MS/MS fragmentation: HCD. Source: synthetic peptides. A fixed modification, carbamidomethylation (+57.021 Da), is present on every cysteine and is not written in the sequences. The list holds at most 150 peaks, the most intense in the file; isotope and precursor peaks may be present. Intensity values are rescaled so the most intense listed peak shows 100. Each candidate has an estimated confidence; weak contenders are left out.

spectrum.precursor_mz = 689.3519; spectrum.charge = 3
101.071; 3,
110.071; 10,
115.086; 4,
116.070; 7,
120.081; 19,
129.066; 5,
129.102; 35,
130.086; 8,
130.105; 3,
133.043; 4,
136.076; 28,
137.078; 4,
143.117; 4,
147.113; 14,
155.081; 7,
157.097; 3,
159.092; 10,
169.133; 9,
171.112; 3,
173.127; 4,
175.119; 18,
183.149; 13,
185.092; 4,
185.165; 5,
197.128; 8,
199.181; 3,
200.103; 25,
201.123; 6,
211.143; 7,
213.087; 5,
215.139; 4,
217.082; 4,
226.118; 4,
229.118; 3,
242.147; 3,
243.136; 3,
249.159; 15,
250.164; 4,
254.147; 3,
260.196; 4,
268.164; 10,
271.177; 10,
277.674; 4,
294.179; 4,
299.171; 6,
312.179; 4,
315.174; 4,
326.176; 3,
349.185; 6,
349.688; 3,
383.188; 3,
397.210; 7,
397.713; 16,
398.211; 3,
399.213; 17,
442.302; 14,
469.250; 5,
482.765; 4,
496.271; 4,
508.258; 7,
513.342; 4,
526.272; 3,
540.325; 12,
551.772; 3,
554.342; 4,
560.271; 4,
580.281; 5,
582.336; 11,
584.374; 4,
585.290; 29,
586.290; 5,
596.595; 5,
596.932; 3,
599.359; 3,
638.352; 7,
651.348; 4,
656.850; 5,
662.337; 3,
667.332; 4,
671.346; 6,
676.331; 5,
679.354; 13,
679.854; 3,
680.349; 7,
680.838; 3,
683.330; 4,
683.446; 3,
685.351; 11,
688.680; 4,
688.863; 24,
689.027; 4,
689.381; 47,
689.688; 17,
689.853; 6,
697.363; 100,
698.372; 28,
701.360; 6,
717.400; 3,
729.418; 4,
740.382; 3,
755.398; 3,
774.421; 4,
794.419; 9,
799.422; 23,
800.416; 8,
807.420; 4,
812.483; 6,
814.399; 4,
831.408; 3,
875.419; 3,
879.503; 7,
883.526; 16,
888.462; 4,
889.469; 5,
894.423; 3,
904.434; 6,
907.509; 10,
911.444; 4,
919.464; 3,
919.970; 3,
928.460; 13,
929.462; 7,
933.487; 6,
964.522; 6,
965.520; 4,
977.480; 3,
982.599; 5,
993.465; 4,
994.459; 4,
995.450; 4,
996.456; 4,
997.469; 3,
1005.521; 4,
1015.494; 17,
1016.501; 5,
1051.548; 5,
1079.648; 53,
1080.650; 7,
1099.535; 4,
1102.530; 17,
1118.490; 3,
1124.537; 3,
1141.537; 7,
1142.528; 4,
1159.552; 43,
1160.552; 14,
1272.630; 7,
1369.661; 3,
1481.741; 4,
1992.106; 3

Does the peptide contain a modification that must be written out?
No modification to report.

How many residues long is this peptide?
A total of 19 residues.

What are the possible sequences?
ARSPGLDPLGSSETLWSHR
Assignment confidence: 0.99

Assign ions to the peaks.
H immonium 110.071
internal GL-CO 143.117
internal PG 155.081
internal SP-CO 157.097
W immonium 159.092
internal GL 171.112
y1 175.119
internal PL-CO 183.149
internal SP 185.092
internal TL-H2O 197.128
internal LD-CO 201.123
internal PL 211.143
internal DP 213.087
internal TL 215.139
internal SE 217.082
internal LD 229.118
internal PGL 268.164
y2 312.179
b3 315.174
b7^2 349.185
b7^2 iso1 349.688
b8^2 397.713
b8^2 iso1 398.211
y3 399.213
b5 469.250
b10^2 482.765
y8^2 508.258
b11^2 526.272
y9^2 551.772
a6 554.342
y10^2 580.281
b6 582.336
y4 585.290
y4 iso1 586.290
b14-NH3^2 676.331
b7-H2O 679.354
b7-NH3 680.349
y12^2 685.351
b7 697.363
b7 iso1 698.372
b8 794.419
y6 799.422
a9 879.503
b9 907.509
y7-NH3 911.444
y7 928.460
y7 iso1 929.462
b10 964.522
b10 iso1 965.520
y8 1015.494
y8 iso1 1016.501
b11 1051.548
y9 1102.530
y10-H2O 1141.537
y10 1159.552
y10 iso1 1160.552
y11 1272.630
y12 1369.661
b15 1481.741